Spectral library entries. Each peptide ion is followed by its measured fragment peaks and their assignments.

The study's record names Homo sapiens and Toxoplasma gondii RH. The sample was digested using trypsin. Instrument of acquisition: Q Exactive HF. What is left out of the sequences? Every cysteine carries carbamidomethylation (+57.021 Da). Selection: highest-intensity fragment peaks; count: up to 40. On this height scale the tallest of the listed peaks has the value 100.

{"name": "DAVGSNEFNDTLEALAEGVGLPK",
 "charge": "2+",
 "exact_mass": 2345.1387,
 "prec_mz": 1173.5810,
 "x": [129.103, 187.072, 200.103, 202.082, 215.140, 228.136, 244.094, 244.166, 261.158, 299.173, 303.175, 305.856, 325.148, 331.128, 341.220, 343.163, 353.175, 388.146, 396.183, 412.256, 414.272, 487.215, 499.290, 509.205, 545.505, 570.359, 673.273, 699.404, 770.442, 883.519, 916.455, 954.559, 1083.603, 1128.557, 1145.520, 1196.679, 1297.735, 1394.721, 1437.770, 1526.773],
 "height": [2, 4, 2, 2, 3, 2, 4, 28, 2, 4, 3, 2, 3, 5, 5, 4, 3, 8, 4, 7, 21, 6, 4, 7, 5, 31, 12, 16, 60, 32, 16, 81, 63, 63, 20, 23, 76, 28, 100, 41],
 "label": ["y1-H2O", "b2", "", "int SN", "int TL", "int AVG", "int NE", "y2", "", "", "", "", "b4-H2O", "", "", "b4", "", "int GSNE", "", "", "y4", "", "", "", "", "y6", "b7", "y7", "y8", "y9", "", "y10", "y11", "", "", "y12", "y13", "", "", ""]}
Confidence: almost certain

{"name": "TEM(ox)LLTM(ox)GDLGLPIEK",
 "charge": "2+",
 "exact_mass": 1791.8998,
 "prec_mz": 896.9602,
 "x": [201.124, 276.156, 378.133, 486.294, 491.218, 515.192, 586.299, 603.292, 625.298, 656.393, 661.355, 680.470, 687.317, 704.326, 737.358, 751.513, 763.384, 769.480, 771.365, 773.420, 788.406, 791.399, 812.360, 835.420, 888.427, 941.528, 946.465, 948.433, 979.509, 1019.475, 1023.469, 1072.554, 1074.509, 1088.571, 1094.523, 1125.608, 1165.635, 1189.609, 1202.615, 1299.656],
 "height": [8, 8, 24, 100, 9, 9, 6, 7, 7, 14, 6, 37, 8, 13, 6, 9, 7, 15, 13, 12, 18, 7, 8, 7, 8, 46, 23, 43, 10, 51, 11, 14, 17, 36, 20, 49, 19, 69, 16, 35],
 "label": ["", "y2", "b3", "y4", "b4", "", "b5-H2O", "", "", "y6", "", "", "", "", "", "", "", "y7", "", "", "", "", "", "", "", "y9", "", "", "", "", "", "", "", "y10", "", "y11-CH4SO", "", "y11", "", ""]}
Confidence: almost certain